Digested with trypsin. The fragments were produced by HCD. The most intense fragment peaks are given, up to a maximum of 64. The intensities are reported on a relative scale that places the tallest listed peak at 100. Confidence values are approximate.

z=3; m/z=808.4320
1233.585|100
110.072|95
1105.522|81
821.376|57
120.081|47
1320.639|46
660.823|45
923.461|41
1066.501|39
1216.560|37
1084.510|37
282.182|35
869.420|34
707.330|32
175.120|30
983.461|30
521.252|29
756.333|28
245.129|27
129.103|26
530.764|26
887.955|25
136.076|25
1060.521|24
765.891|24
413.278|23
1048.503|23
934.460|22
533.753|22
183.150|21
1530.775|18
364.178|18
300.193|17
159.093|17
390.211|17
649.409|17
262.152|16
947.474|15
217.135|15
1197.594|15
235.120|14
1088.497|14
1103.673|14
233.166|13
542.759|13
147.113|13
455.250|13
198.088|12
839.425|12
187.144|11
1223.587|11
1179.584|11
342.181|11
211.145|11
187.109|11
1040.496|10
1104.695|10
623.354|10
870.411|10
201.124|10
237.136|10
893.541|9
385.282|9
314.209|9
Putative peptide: VSLLVHPFPLPYHDNAFLTSR
Probability correct: 0.99
Modifications: none | Precursor mass error: -2.3 ppm | Matched intensity: 49% | Bond coverage: 13 of 20 | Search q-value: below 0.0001
Peak labels:
1233.585|100 = none
110.072|95 = immonium H
1105.522|81 = none
821.376|57 = none
120.081|47 = immonium F
1320.639|46 = y(11)
660.823|45 = y(11)^2
923.461|41 = y(8)
1066.501|39 = none
1216.560|37 = none
1084.510|37 = none
282.182|35 = b(3)-H2O
869.420|34 = none
707.330|32 = none
175.120|30 = y(1)
983.461|30 = none
521.252|29 = none
756.333|28 = none
245.129|27 = int PF
129.103|26 = none
530.764|26 = y(9)^2
887.955|25 = y(15)^2
136.076|25 = immonium Y
1060.521|24 = y(9)
765.891|24 = y(13)^2
413.278|23 = b(4)
1048.503|23 = none
934.460|22 = none
533.753|22 = none
183.150|21 = int PL-CO
1530.775|18 = y(13)
364.178|18 = none
300.193|17 = b(3)
159.093|17 = none
390.211|17 = none
649.409|17 = b(6)
262.152|16 = y(2)
947.474|15 = y(16)-H2O^2
217.135|15 = int PF-CO
1197.594|15 = none
235.120|14 = int HP
1088.497|14 = none
1103.673|14 = b(10)
233.166|13 = none
542.759|13 = none
147.113|13 = none
455.250|13 = none
198.088|12 = none
839.425|12 = y(14)^2
187.144|11 = none
1223.587|11 = y(10)
1179.584|11 = none
342.181|11 = int PFP
211.145|11 = int PL
187.109|11 = b(2)
1040.496|10 = none
1104.695|10 = none
623.354|10 = y(5)
870.411|10 = none
201.124|10 = int SL
237.136|10 = int VH
893.541|9 = none
385.282|9 = a(4)
314.209|9 = int SLL